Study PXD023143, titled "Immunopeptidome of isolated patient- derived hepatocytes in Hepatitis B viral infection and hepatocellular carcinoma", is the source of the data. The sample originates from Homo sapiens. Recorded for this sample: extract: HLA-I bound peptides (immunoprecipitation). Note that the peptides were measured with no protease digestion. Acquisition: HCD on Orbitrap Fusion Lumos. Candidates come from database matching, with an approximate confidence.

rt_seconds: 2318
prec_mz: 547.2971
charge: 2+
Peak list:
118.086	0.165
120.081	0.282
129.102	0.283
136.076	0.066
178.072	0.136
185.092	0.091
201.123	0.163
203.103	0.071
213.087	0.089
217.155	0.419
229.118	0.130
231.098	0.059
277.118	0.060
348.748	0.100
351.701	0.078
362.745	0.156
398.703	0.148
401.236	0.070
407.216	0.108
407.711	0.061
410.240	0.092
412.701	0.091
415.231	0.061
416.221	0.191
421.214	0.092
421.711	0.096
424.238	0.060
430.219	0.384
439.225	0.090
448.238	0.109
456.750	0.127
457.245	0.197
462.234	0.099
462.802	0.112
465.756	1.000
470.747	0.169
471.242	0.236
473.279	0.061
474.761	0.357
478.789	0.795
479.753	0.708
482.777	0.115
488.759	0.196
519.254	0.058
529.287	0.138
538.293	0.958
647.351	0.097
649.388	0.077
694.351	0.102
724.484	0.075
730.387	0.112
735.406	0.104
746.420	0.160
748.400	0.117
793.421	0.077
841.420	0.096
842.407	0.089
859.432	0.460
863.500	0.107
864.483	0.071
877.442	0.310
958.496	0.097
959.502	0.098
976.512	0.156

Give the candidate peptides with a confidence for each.
ETKKNFEVV
Confidence in the match: 99%

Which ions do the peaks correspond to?
precursor-H2O++ (538.293) | b8-H2O++ (479.753) | b7-H2O (859.432) | y2 (217.155) | b7-H2O++ (430.219) | b7 (877.442) | immonium F (120.081) | b8++ (488.759) | y1 (118.086) | int EV-CO (201.123) | b8 (976.512) | int EV (229.118) | b6 (748.400) | y8++ (482.777) | b6-H2O (730.387) | y7 (863.500) | y6 (735.406) | b8-H2O isotope (959.502) | b8-H2O (958.496) | b7++ (439.225) | b2-H2O (213.087) | a2 (203.103) | int FE (277.118) | b2 (231.098) | int KNFE (519.254)

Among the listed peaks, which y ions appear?
y1, y2, y6, y7 and y8.

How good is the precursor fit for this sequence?
Compared with the calculated m/z (547.2980), the error amounts to -1.7 ppm.

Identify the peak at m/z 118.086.
m/z 118.086 is y1: the last residue (V), charge 1+.

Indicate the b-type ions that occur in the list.
b2, b6, b7 and b8.